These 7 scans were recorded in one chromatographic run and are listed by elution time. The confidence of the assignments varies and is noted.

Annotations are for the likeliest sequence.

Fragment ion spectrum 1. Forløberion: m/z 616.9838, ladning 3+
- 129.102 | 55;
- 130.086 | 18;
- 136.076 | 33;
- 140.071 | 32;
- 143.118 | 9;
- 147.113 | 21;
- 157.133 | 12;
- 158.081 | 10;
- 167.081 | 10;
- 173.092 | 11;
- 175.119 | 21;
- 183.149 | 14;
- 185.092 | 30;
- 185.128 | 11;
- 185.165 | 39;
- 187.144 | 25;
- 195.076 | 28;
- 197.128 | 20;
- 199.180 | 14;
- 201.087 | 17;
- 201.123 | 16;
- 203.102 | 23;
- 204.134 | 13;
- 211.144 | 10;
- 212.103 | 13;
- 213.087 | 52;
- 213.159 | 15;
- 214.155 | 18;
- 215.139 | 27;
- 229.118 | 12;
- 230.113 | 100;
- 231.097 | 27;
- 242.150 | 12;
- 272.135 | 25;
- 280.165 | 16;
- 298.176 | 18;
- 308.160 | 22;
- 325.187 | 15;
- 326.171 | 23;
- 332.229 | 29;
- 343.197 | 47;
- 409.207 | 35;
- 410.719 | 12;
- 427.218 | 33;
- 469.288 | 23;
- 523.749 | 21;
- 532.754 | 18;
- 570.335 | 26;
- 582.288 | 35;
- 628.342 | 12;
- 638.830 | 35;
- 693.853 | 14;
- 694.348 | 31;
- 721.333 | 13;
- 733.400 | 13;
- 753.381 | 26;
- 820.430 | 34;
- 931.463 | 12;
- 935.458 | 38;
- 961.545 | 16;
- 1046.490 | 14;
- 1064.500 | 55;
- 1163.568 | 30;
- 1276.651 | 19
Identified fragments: y1-H2O = 129.102; y1-NH3 = 130.086; immonium Y = 136.076; y1 = 147.113; int. LV-CO = 185.165; int. TI-CO = 187.144; int. TI-H2O = 197.128; int. VE-CO = 201.123; a2 = 203.102; int. TQ-H2O = 212.103; b2-H2O = 213.087; int. LV = 213.159; int. QL-CO = 214.155; int. TI = 215.139; int. VE = 229.118; int. TQ = 230.113; b2 = 231.097; int. QL = 242.150; int. ITQ-H2O = 325.187; b3-H2O = 326.171; y2 = 332.229; int. ITQ = 343.197; y6++ = 410.719; b4-H2O = 427.218; y3 = 469.288; y8-H2O++ = 523.749; y8++ = 532.754; y4 = 570.335; y9++ = 582.288; y10++ = 638.830; y11-H2O++ = 693.853; y11-NH3++ = 694.348; y5 = 733.400; y12++ = 753.381; y6 = 820.430; y7 = 935.458; y8-H2O = 1046.490; y8 = 1064.500; y9 = 1163.568; y10 = 1276.651
Candidate: ETITQLVEDSYTHK(cam)K 70%

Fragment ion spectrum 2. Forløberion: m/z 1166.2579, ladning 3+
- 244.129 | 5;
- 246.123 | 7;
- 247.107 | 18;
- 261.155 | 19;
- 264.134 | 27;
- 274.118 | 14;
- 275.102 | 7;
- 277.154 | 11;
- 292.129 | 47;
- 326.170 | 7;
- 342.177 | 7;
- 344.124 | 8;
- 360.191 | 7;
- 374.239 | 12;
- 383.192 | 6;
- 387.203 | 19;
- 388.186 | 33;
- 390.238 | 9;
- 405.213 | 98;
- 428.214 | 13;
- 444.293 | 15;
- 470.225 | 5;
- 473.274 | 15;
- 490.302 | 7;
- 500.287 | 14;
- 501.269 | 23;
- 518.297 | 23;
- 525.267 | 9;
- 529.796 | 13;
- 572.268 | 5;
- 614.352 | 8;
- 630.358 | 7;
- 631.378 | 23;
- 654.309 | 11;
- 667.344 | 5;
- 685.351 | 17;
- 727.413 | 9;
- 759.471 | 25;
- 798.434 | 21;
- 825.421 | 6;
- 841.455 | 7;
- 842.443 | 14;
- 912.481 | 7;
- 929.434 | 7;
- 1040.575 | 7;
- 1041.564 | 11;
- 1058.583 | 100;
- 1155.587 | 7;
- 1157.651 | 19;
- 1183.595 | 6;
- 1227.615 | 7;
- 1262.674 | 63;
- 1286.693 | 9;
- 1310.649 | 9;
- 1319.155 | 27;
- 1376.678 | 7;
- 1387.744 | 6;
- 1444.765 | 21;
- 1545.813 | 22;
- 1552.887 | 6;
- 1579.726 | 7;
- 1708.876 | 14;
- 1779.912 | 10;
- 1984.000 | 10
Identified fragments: y2-NH3 = 244.129; y2 = 261.155; a2 = 264.134; b2-H2O = 274.118; b2-NH3 = 275.102; int. YL = 277.154; b2 = 292.129; int. PVE = 326.170; int. LNN = 342.177; y3 = 374.239; int. GPVE = 383.192; b3-H2O = 387.203; b3-NH3 = 388.186; int. YLI = 390.238; b3 = 405.213; int. PSDK = 428.214; a4 = 490.302; b4-H2O = 500.287; b4-NH3 = 501.269; b4 = 518.297; int. PSSGPV = 525.267; y10++ = 529.796; int. PSDKGS = 572.268; b5-NH3 = 614.352; b5 = 631.378; b6-H2O = 727.413; y7 = 759.471; b7-H2O = 841.455; b7-NH3 = 842.443; y10-H2O = 1040.575; y10-NH3 = 1041.564; y10 = 1058.583; y11 = 1157.651; y23++ = 1183.595; y12 = 1286.693; y26-NH3++ = 1310.649; y26++ = 1319.155; y13 = 1387.744; y14 = 1444.765; y15 = 1545.813; y16 = 1708.876; y17 = 1779.912; y19 = 1984.000
Candidate: QYLILNNPSSGPVEGFAYTGTEVPSDKGSIINK picked at isotope +1 90%; else QYLILNN(deam)PSSGPVEGFAYTGTEVPSDKGSIINK 5%

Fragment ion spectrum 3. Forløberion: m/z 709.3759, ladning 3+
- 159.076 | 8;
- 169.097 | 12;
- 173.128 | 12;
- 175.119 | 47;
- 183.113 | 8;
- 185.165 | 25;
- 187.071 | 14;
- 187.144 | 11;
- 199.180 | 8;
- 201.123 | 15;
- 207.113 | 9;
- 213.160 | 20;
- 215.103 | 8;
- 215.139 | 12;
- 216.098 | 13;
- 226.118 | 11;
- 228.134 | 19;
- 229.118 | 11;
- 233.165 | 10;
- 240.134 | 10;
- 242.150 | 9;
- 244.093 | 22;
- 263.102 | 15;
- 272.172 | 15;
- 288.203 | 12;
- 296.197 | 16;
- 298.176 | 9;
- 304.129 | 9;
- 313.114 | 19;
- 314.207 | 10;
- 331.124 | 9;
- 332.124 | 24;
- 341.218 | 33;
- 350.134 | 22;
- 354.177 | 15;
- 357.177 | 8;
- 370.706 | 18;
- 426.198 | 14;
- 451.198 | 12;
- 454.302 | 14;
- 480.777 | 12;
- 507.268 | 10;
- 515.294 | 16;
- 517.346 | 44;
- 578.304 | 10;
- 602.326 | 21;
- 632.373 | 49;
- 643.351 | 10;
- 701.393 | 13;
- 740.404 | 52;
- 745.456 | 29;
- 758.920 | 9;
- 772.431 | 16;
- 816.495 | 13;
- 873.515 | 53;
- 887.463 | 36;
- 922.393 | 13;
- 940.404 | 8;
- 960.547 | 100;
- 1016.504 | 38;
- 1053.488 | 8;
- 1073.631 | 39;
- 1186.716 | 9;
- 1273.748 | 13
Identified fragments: int. SL-CO = 173.128; y1 = 175.119; int. SL-H2O = 183.113; int. TL-CO = 187.144; int. SL = 201.123; int. TL = 215.139; int. SGA = 216.098; int. IN = 228.134; int. ID = 229.118; int. GAI = 242.150; int. NE = 244.093; b2 = 263.102; int. SLL-H2O = 296.197; int. NES-H2O = 313.114; int. SLL = 314.207; int. NES = 331.124; b3-H2O = 332.124; b3 = 350.134; int. INE = 357.177; y9++ = 480.777; y4 = 517.346; y5 = 632.373; y6 = 745.456; y14++ = 758.920; y7 = 816.495; y8 = 873.515; b8-H2O = 922.393; b8 = 940.404; y9 = 960.547; b9 = 1053.488; y10 = 1073.631; y11 = 1186.716; y12 = 1273.748
Candidate: FN(deam)SFINESLLSGAIDTLKR 98%

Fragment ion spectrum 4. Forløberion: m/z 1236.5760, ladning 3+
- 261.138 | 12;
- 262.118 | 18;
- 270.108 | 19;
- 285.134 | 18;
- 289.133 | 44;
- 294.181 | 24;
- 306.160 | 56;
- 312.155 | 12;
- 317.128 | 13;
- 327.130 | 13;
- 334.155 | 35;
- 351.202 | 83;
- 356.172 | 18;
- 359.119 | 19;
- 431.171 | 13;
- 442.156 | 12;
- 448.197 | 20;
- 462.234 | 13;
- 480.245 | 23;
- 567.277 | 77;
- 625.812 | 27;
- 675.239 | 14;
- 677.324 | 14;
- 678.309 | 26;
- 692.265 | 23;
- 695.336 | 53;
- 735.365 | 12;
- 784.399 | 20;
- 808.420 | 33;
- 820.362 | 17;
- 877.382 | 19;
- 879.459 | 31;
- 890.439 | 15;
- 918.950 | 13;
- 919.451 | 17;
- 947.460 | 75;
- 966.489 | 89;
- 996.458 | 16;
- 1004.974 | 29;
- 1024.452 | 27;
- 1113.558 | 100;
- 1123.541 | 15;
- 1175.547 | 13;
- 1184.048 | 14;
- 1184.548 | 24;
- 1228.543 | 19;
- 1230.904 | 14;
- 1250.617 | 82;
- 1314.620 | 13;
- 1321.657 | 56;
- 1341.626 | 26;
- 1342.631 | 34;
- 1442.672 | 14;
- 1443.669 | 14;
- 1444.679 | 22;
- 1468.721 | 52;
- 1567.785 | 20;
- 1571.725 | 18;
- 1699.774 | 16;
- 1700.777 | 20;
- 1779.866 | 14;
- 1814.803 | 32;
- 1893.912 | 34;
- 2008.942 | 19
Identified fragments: int. FN = 262.118; int. GPD = 270.108; int. HF = 285.134; y2 = 294.181; a2 = 306.160; int. PDV = 312.155; int. N(deam)GGP = 327.130; b2 = 334.155; y3 = 351.202; int. FAH = 356.172; int. NED = 359.119; b3-NH3 = 431.171; b3 = 448.197; y4-H2O = 462.234; y4 = 480.245; y5 = 567.277; y11++ = 625.812; b5-NH3 = 675.239; y6-H2O = 677.324; y6-NH3 = 678.309; b5 = 692.265; y6 = 695.336; y14++ = 784.399; y7 = 808.420; b6 = 820.362; b7 = 877.382; y8 = 879.459; y16++ = 890.439; y17++ = 918.950; y17++ iso1 = 919.451; y18++ = 947.460; y9 = 966.489; y19-NH3++ = 996.458; y19++ = 1004.974; b8 = 1024.452; y10 = 1113.558; y22++ = 1184.048; y22++ iso1 = 1184.548; b10 = 1228.543; precursor-NH3+++ = 1230.904; y11 = 1250.617; y12 = 1321.657; b11 = 1341.626; y25++ = 1342.631; b12 = 1442.672; b12 iso1 = 1443.669; y27++ = 1444.679; y13 = 1468.721; y14 = 1567.785; b14 = 1699.774; b14 iso1 = 1700.777; y16 = 1779.866; b15 = 1814.803; y18 = 1893.912; y19 = 2008.942
Candidate: WFNEDKGFGFITQEN(deam)GGPDVFAHFSAIQSEGFK 99%

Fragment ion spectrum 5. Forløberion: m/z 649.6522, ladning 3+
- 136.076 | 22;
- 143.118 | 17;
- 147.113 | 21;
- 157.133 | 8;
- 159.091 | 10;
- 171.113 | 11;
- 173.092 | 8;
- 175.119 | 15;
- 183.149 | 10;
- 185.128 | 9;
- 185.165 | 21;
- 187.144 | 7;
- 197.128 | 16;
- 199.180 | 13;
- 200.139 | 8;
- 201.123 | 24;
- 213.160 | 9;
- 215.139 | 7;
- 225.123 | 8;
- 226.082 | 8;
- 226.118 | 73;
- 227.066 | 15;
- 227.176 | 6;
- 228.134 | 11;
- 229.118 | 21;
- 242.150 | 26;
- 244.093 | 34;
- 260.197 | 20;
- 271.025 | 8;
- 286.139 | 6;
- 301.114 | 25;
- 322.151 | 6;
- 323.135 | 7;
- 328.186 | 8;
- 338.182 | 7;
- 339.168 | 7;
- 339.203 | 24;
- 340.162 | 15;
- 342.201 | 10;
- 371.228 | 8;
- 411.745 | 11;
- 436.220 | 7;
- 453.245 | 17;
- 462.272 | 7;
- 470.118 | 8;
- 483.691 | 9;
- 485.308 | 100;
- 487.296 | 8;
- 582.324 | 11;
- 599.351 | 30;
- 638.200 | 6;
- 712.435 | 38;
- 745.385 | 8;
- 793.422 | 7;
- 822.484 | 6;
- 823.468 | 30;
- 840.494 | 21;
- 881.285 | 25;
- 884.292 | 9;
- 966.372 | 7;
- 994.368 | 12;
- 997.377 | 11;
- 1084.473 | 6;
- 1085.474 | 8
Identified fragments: int. GI-CO = 143.118; y1 = 147.113; int. IA-CO = 157.133; int. GI = 171.113; int. IA = 185.128; int. LL-CO = 199.180; int. LN-CO = 200.139; int. DL-CO = 201.123; b2-H2O = 226.082; int. PQ = 226.118; b2-NH3 = 227.066; int. LL = 227.176; int. LN = 228.134; int. DL = 229.118; int. LQ = 242.150; b2 = 244.093; y2 = 260.197; b3 = 301.114; int. PQI = 339.203; int. NPQ = 340.162; int. DLL = 342.201; y3-NH3 = 371.228; int. QLNP = 453.245; y4 = 485.308; y5-NH3 = 582.324; y5 = 599.351; y6 = 712.435; y7-NH3 = 823.468; y7 = 840.494; b8 = 881.285; a9 = 966.372; b9 = 994.368
Candidate: DQGIALDDLLQLNPQIK + an iron(III) ion in place of three protons (+52.911 Da) (site open) 90%

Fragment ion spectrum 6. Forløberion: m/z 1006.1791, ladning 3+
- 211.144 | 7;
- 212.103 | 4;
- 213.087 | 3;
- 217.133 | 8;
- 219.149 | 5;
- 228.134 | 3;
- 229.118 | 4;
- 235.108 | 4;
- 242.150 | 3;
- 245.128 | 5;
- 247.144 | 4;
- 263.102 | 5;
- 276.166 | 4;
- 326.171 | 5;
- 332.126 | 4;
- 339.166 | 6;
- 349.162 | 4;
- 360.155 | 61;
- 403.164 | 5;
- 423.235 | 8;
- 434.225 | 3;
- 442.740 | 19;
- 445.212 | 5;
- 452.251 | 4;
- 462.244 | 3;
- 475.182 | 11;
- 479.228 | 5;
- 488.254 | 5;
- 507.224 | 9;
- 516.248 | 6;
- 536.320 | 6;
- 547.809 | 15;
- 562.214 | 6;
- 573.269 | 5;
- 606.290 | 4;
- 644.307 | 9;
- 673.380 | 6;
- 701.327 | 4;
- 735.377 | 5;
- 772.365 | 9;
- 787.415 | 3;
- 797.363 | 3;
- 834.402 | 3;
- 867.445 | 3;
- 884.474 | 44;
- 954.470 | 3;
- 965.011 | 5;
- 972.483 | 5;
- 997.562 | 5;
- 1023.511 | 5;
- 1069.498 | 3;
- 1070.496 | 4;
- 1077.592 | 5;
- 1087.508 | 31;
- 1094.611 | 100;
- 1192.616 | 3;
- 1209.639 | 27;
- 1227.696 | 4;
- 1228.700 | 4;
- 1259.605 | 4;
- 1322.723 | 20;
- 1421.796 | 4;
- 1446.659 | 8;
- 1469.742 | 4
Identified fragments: int. PL = 211.144; int. PN = 212.103; int. DP = 213.087; int. PF-CO = 217.133; int. FV-CO = 219.149; a3 = 228.134; int. ID = 229.118; int. FD-CO = 235.108; int. LQ = 242.150; int. PF = 245.128; int. FV = 247.144; int. FD = 263.102; y2 = 276.166; int. IDP = 326.171; int. PSM(ox) = 332.126; b4-CH4SO = 339.166; int. PNH = 349.162; int. DPF = 360.155; b4 = 403.164; y3 = 423.235; y7-NH3++ = 434.225; y7++ = 442.740; int. PSM(ox)L = 445.212; b5-CH4SO = 452.251; int. LPNH = 462.244; int. DPFD = 475.182; a5 = 488.254; int. PFDF = 507.224; b5 = 516.248; y4 = 536.320; y9++ = 547.809; int. PSM(ox)LQ = 573.269; int. PFDFV = 606.290; b6 = 644.307; y5 = 673.380; int. PSM(ox)LQQ = 701.327; b7 = 772.365; y6 = 787.415; b8-H2O = 867.445; y7 = 884.474; b9-H2O = 954.470; b9 = 972.483; y8 = 997.562; b10-CH4SO = 1023.511; b10-H2O = 1069.498; b10-H2O iso1 = 1070.496; y9-NH3 = 1077.592; b10 = 1087.508; y9 = 1094.611; y10-NH3 = 1192.616; y10 = 1209.639; y11 = 1322.723; y12 = 1421.796; b13 = 1446.659
Candidate: APSM(ox)LQQLSDPFDFVIDPLPNHLFTR picked at isotope +2 98%

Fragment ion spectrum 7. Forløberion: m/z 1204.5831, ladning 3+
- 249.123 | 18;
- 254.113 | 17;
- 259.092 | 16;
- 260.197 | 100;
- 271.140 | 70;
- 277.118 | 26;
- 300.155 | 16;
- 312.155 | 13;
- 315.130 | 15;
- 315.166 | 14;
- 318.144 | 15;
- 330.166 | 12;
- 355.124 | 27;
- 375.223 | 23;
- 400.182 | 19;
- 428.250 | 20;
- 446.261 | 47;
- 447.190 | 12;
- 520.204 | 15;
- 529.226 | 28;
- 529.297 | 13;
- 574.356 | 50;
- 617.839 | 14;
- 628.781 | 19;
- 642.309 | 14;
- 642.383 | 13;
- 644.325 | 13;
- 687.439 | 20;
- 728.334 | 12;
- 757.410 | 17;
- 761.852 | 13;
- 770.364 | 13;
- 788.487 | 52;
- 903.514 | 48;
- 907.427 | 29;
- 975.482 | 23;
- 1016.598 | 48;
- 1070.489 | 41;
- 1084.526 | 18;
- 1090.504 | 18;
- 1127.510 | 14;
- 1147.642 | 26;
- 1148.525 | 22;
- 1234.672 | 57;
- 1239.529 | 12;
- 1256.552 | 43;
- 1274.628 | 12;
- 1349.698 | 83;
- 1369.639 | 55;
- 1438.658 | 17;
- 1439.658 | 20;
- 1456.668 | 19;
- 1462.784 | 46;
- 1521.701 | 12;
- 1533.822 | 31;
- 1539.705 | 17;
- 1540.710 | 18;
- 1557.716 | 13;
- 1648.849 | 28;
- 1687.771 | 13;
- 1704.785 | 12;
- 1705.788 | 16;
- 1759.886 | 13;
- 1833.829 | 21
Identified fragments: int. TF = 249.123; b3-NH3 = 254.113; int. EE = 259.092; y2 = 260.197; b3 = 271.140; int. FE = 277.118; int. GEL = 300.155; int. ELS-H2O = 312.155; int. QDA = 315.130; int. KAD = 315.166; int. ELS = 330.166; y3 = 375.223; b4 = 400.182; y4-H2O = 428.250; y4 = 446.261; int. LDSM = 447.190; int. FEQD = 520.204; b5 = 529.226; y5 = 574.356; y11++ = 617.839; b11++ = 628.781; b6 = 642.309; y6 = 687.439; b7 = 770.364; y7 = 788.487; y8 = 903.514; b8 = 907.427; y9 = 1016.598; b9 = 1070.489; b10 = 1127.510; y10 = 1147.642; y11 = 1234.672; b11-NH3 = 1239.529; b11 = 1256.552; y12 = 1349.698; b12 = 1369.639; b13-H2O = 1438.658; b13-H2O iso1 = 1439.658; b13 = 1456.668; y13 = 1462.784; y14 = 1533.822; b14-H2O = 1539.705; b14-H2O iso1 = 1540.710; b14 = 1557.716; y15 = 1648.849; b15-NH3 = 1687.771; b15 = 1704.785; b15 iso1 = 1705.788; y16-NH3 = 1759.886; b16 = 1833.829
Candidate: NGVEEIQHYGELSTFEQDALDSMLDTLKADIK picked at isotope +2 98%

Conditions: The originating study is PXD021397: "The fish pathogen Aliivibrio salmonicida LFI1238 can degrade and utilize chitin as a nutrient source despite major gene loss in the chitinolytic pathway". Sample: Aliivibrio salmonicida LFI1238. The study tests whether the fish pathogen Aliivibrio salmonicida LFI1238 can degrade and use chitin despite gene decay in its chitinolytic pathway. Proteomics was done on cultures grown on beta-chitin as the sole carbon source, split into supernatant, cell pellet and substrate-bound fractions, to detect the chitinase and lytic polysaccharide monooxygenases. Digestion was done with trypsin. Fragment spectra were generated by HCD and measured on Q Exactive.